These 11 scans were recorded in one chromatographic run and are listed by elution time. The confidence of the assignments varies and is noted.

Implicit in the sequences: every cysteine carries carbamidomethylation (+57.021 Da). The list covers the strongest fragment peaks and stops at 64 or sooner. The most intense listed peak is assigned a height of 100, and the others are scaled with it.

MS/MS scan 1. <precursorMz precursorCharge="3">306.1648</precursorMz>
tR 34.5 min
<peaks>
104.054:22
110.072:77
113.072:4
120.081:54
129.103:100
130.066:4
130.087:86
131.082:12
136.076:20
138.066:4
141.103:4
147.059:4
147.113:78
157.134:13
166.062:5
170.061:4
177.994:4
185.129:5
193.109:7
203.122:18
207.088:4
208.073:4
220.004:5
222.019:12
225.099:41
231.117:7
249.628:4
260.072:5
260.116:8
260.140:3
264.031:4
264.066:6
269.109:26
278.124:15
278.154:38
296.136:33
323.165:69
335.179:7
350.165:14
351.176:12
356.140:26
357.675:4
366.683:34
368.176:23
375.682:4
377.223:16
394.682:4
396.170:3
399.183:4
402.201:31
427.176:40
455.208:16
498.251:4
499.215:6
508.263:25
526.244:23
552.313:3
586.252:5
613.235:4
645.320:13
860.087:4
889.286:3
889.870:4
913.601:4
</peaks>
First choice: LASHMVMK
Reliability: 99%
Competing matches: none
Fragment matches:
- y1-H2O, 129.103
- y1-NH3, 130.087
- y1, 147.113
- immonium H, 110.072
- y5^2+, 323.165
- internal SH, 225.099
- internal ASHM, 427.176
- y2, 278.154
- y6^2+, 366.683
- internal ASH, 296.136
- y7^2+, 402.201
- internal SHM, 356.140
- internal HM, 269.109
- y4, 508.263
- internal HMV, 368.176
- immonium M, 104.054
- internal MV-CO, 203.122
- internal SHMV, 455.208
- y3, 377.223
- internal ASH-H2O, 278.124
- a2, 157.134
- y5, 645.320
- internal MV, 231.117
- internal HMVM, 499.215
- b2, 185.129
- y6-H2O^2+, 357.675
- internal SH-H2O, 207.088

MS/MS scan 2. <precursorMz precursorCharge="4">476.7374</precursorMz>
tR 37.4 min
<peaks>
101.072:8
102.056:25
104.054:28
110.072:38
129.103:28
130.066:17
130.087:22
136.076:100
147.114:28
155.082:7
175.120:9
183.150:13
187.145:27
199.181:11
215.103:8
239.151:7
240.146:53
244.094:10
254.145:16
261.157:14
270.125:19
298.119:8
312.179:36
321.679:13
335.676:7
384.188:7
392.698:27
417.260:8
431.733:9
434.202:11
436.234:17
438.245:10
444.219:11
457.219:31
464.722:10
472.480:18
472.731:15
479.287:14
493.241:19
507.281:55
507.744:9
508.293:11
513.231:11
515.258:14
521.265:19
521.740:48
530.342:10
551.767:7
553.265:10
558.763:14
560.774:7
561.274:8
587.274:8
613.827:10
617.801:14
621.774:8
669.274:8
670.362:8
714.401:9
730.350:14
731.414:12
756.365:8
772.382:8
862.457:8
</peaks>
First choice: VRNHYNEEMSNLRNK
Reliability: 99%
Competing matches: none
Fragment matches:
- immonium Y, 136.076
- b4, 507.281
- b8^2+, 521.740
- immonium H, 110.072
- b7^2+, 457.219
- y1-H2O, 129.103
- immonium M, 104.054
- y1, 147.114
- b6^2+, 392.698
- immonium E, 102.056
- y1-NH3, 130.087
- prec-NH3^4+, 472.480
- b4^2+, 254.145
- prec-NH3^4+ isotope, 472.731
- y10^2+, 617.801
- y2, 261.157
- a4, 479.287
- y6, 731.414
- b8-NH3^2+, 513.231
- internal NE, 244.094
- y4, 530.342
- y6-NH3, 714.401
- y7^2+, 431.733
- b10-H2O^2+, 621.774
- y3, 417.260
- y7, 862.457
- y9^2+ isotope, 561.274
- b5^2+, 335.676
- b6-NH3^2+, 384.188
- y9^2+, 560.774
- b2-NH3, 239.151
- y9-H2O^2+, 551.767

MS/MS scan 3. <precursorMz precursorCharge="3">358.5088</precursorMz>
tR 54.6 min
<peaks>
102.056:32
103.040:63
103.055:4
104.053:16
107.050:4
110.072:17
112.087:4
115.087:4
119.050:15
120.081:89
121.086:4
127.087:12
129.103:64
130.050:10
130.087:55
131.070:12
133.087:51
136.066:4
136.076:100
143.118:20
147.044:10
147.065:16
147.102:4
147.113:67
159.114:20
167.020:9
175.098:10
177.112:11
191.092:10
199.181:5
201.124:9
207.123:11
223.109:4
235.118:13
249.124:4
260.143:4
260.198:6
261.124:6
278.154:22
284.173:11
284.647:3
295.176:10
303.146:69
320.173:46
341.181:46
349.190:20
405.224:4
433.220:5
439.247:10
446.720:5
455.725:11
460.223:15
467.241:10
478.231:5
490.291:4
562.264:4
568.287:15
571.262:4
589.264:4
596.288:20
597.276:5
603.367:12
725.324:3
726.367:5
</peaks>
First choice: YRFEEAMK
Reliability: 99%
Competing matches: none
Fragment matches:
- immonium Y, 136.076
- immonium F, 120.081
- b2-NH3, 303.146
- y1, 147.113
- y1-H2O, 129.103
- y1-NH3, 130.087
- b2, 320.173
- immonium E, 102.056
- y2, 278.154
- b4, 596.288
- y3, 349.190
- immonium M, 104.053
- a4, 568.287
- y4-H2O, 460.223
- y7^2+, 455.725
- y3^2+, 175.098
- a3, 439.247
- b3, 467.241
- y2-NH3, 261.124
- y7-H2O^2+, 446.720
- internal RFE, 433.220
- y4, 478.231
- immonium F isotope, 121.086
- internal RFEE, 562.264
- y2-H2O, 260.143
- y5-H2O, 589.264
- immonium R-NH3, 112.087
- b5, 725.324

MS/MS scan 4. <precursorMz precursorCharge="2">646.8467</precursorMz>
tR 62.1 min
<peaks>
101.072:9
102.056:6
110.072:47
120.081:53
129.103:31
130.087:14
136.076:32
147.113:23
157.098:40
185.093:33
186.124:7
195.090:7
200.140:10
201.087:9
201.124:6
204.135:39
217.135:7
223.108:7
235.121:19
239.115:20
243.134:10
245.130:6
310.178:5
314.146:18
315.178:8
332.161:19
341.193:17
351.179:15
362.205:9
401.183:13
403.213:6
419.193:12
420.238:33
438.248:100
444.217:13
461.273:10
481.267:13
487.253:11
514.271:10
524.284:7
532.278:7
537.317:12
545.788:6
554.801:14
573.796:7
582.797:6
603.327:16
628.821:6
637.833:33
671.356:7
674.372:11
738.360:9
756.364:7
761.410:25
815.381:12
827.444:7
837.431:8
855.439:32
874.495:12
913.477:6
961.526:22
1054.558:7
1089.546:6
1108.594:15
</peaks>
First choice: SPFSLSHVPHGK
Reliability: 99%
Competing matches: none
Fragment matches:
- y4, 438.248
- immonium F, 120.081
- immonium H, 110.072
- a2, 157.098
- y2, 204.135
- b2, 185.093
- prec-H2O^2+, 637.833
- y4-H2O, 420.238
- b8, 855.439
- y1-H2O, 129.103
- y7, 761.410
- y1, 147.113
- y9, 961.526
- b3, 332.161
- internal PH, 235.121
- y3, 341.193
- y11^2+, 603.327
- y10, 1108.594
- y1-NH3, 130.087
- y10^2+, 554.801
- y9^2+, 481.267
- b4-H2O, 401.183
- y5, 537.317
- b4, 419.193
- y8, 874.495
- y6, 674.372
- b5-H2O, 514.271
- b7-H2O, 738.360
- b8-H2O, 837.431
- b7, 756.364
- internal PF-CO, 217.135
- internal HG, 195.090
- y2-H2O, 186.124
- b5, 532.278
- b11^2+, 573.796
- a8, 827.444
- internal SL, 201.124
- internal PF, 245.130
- b10, 1089.546

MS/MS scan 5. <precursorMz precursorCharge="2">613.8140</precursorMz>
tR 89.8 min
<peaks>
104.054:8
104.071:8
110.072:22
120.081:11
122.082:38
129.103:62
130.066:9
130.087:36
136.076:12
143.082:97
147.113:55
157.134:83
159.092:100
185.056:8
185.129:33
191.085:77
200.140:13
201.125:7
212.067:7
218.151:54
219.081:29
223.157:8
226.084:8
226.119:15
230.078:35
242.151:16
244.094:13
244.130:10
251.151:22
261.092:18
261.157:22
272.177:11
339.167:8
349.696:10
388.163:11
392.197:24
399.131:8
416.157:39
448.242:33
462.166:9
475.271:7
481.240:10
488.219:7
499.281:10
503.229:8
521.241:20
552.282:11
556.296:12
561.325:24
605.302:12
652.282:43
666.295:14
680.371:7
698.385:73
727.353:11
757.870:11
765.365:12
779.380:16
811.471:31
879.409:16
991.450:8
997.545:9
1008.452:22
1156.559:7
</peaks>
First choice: DNWIHITEAK
Reliability: 99%
Competing matches: none
Fragment matches:
- immonium W, 159.092
- y6, 698.385
- y1-H2O, 129.103
- y1, 147.113
- y2, 218.151
- b3, 416.157
- y1-NH3, 130.087
- b2, 230.078
- y4, 448.242
- y7, 811.471
- y5, 561.325
- internal IH, 251.151
- immonium H, 110.072
- b6, 779.380
- b5, 666.295
- y2-H2O, 200.140
- prec-NH3^2+, 605.302
- y9^2+, 556.296
- a3, 388.163
- y8^2+, 499.281
- y6^2+, 349.696
- internal HITE, 481.240
- y8, 997.545
- internal IH-CO, 223.157
- b3-NH3, 399.131
- y2-NH3, 201.125
- b2-H2O, 212.067
- y6-H2O, 680.371

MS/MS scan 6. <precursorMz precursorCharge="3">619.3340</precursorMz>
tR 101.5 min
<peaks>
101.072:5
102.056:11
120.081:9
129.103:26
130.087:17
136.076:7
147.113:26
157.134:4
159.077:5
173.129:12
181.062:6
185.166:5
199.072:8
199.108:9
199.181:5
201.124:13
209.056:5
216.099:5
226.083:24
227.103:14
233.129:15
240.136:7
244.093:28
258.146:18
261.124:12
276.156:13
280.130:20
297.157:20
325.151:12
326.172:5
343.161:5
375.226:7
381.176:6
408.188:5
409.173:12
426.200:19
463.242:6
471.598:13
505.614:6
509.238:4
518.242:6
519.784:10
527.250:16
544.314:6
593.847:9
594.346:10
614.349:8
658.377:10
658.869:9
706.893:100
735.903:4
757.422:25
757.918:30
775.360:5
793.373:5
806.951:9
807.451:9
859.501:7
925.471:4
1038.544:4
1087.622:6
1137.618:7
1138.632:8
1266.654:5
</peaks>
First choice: ENVTPEVLDRSQLVEK
Reliability: 99%
Competing matches: none
Fragment matches:
- y12^2+, 706.893
- y13^2+ isotope, 757.918
- b2, 244.093
- y1-H2O, 129.103
- y1, 147.113
- y13^2+, 757.422
- b2-H2O, 226.083
- b4-H2O, 426.200
- y2-H2O, 258.146
- y1-NH3, 130.087
- internal PE, 227.103
- y2, 276.156
- internal VT, 201.124
- b3-H2O, 325.151
- internal VT-CO, 173.129
- a1, 102.056
- y10^2+ isotope, 594.346
- y11^2+, 658.377
- internal TP, 199.108
- y14^2+ isotope, 807.451
- y10^2+, 593.847
- y14^2+, 806.951
- y3, 375.226
- y7, 859.501
- y9, 1087.622
- y9^2+, 544.314
- internal PEV, 326.172
- immonium Q, 101.072
- b3, 343.161
- a2, 216.099

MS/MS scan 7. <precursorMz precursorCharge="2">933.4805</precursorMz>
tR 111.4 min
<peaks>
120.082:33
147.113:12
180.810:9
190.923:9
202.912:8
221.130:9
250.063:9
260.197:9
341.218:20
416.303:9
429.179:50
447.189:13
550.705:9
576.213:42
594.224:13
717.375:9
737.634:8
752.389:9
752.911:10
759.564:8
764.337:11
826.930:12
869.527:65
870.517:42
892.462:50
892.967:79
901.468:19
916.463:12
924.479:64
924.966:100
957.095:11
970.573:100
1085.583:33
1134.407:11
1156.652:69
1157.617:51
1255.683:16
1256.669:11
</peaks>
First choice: QSFTM[Oxidation]VADTPENLRLK
Reliability: 99%
Competing matches: none
Fragment matches:
- prec-NH3^2+, 924.966
- y8, 970.573
- y10, 1156.652
- y7, 869.527
- prec-H2O^2+, 924.479
- immonium F, 120.082
- y9, 1085.583
- y11, 1255.683
- b4-NH3, 447.189
- b5-NH3, 594.224
- y1, 147.113
- b7-NH3, 764.337
- y3, 416.303
- y13^2+, 752.389
- y2, 260.197

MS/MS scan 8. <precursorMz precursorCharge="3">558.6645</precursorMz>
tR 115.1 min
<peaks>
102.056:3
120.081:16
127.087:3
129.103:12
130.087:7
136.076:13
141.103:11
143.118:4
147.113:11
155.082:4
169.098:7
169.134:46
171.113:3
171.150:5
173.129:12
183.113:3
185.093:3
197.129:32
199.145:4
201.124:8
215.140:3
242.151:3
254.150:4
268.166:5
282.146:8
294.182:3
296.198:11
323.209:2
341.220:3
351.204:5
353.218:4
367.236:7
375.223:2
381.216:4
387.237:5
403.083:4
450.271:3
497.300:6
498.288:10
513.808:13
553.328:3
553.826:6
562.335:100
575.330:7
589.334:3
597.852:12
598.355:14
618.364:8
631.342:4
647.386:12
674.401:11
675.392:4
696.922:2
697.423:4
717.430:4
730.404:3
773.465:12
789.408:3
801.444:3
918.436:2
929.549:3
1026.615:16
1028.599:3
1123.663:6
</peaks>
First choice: [Acetyl]-AAPVVAPPGVVVSRANK
Reliability: 99%
Competing matches: none
Fragment matches:
- y11^2+, 562.335
- internal PV-CO, 169.134
- internal PV, 197.129
- y10, 1026.615
- y12^2+ isotope, 598.355
- y10^2+, 513.808
- y12^2+, 597.852
- y1-H2O, 129.103
- y7, 773.465
- y13^2+, 647.386
- internal PVV, 296.198
- internal AP-CO, 141.103
- y6, 674.401
- y1, 147.113
- b3, 282.146
- internal APVV, 367.236
- y1-NH3, 130.087
- internal AP, 169.098
- y5, 575.330
- y11, 1123.663
- y15^3+, 497.300
- y11-NH3^2+, 553.826
- internal VV-CO, 171.150
- internal APV, 268.166
- internal PPGV, 351.204
- y7^2+, 387.237
- internal PG, 155.082
- internal VA-CO, 143.118
- internal VV, 199.145
- a3, 254.150
- a4, 353.218
- b4, 381.216
- y9, 929.549
- y11-H2O^2+, 553.328
- b2, 185.093
- y12-NH3^2+, 589.334
- internal PPGVV, 450.271
- internal PG-CO, 127.087
- internal VA, 171.113
- y14^2+, 696.922

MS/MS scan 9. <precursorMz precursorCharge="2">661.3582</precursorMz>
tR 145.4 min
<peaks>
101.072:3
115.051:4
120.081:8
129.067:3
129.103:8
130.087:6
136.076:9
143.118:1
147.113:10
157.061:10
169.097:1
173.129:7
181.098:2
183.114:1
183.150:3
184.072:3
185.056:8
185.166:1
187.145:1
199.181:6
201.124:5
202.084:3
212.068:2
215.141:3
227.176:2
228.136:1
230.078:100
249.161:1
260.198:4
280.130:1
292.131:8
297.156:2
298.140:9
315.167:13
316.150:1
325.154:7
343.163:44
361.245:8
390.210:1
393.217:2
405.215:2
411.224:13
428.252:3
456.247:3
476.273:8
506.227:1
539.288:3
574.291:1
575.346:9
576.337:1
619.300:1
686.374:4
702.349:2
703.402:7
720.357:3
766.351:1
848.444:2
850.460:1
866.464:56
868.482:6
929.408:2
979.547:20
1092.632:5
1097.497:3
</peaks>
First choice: NN[Deamidated]LIYQVDTLK
Reliability: 60%
Competing matches: N[Deamidated]NLIYQVDTLK (confidence 40%)
Same sequence; the site is what is uncertain.
Fragment matches, assuming the first:
- b2, 230.078
- y7, 866.464
- b3, 343.163
- y8, 979.547
- a3, 315.167
- y1, 147.113
- internal VDT-H2O, 298.140
- immonium Y, 136.076
- y5, 575.346
- y4, 476.273
- y3, 361.245
- internal YQ, 292.131
- y1-H2O, 129.103
- b3-H2O, 325.154
- y6, 703.402
- y1-NH3, 130.087
- internal LI-CO, 199.181
- y9, 1092.632
- y6-NH3, 686.374
- y2, 260.198
- a4, 428.252
- b4, 456.247
- a2, 202.084
- internal TL, 215.141
- immonium Q, 101.072
- internal IYQ, 405.215
- b2-H2O, 212.068
- internal LI, 227.176
- internal QV, 228.136
- internal YQVD, 506.227
- internal VDT, 316.150
- internal TL-CO, 187.145

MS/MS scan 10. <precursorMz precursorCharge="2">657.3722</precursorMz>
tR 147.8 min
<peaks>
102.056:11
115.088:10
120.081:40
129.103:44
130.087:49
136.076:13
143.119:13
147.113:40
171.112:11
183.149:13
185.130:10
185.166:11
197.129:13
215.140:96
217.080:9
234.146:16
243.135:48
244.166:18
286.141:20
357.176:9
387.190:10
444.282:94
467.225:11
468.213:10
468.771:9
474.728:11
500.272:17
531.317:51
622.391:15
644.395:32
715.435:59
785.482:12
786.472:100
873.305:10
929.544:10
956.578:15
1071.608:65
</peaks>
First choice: LEN[Deamidated]GLAALSPLSK
Reliability: 99%
Competing matches: none
Fragment matches:
- y8, 786.472
- a2, 215.140
- y4, 444.282
- y11, 1071.608
- y7, 715.435
- y5, 531.317
- y1-NH3, 130.087
- b2, 243.135
- y1-H2O, 129.103
- y1, 147.113
- y6, 644.395
- internal N[Deamidated]GL, 286.141
- y2, 234.146
- y10, 956.578
- internal GL-CO, 143.119
- internal GL, 171.112
- immonium E, 102.056
- internal LA, 185.130
- internal N[Deamidated]GLA, 357.176

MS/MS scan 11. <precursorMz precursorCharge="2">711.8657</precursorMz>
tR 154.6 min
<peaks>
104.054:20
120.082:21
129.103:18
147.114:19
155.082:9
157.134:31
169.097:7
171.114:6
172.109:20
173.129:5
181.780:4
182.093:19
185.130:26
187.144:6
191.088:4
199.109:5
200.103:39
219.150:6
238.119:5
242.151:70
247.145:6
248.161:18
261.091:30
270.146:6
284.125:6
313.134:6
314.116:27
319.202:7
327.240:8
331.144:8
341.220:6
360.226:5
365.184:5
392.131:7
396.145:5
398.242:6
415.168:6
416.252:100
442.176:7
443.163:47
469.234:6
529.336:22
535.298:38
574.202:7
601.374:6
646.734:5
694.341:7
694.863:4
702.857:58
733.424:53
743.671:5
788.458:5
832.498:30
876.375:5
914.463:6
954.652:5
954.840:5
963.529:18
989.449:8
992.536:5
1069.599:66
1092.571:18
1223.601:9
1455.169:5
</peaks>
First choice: QAMEMVGFLPATK
Reliability: 99%
Competing matches: none
Fragment matches:
- y4, 416.252
- prec-H2O^2+, 702.857
- y7, 733.424
- b4-NH3, 443.163
- b2, 200.103
- internal ME, 261.091
- y8, 832.498
- b3-NH3, 314.116
- y5, 529.336
- immonium F, 120.082
- a2, 172.109
- immonium M, 104.054
- y1, 147.114
- b2-H2O, 182.093
- y2, 248.161
- y9, 963.529
- y1-H2O, 129.103
- y10, 1092.571
- y11, 1223.601
- b3, 331.144
- b9-H2O, 989.449
- y3, 319.202
- b4-H2O, 442.176
- internal PA, 169.097
- b5-NH3, 574.202
- internal MEM, 392.131
- y4-H2O, 398.242
- internal PAT, 270.146
- b3-H2O, 313.134
- b8-H2O, 876.375

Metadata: This one is from Homo sapiens. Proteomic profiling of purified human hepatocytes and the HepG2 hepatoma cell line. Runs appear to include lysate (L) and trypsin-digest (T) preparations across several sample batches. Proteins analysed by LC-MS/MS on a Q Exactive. Enzyme: trypsin. Acquired with HCD fragmentation.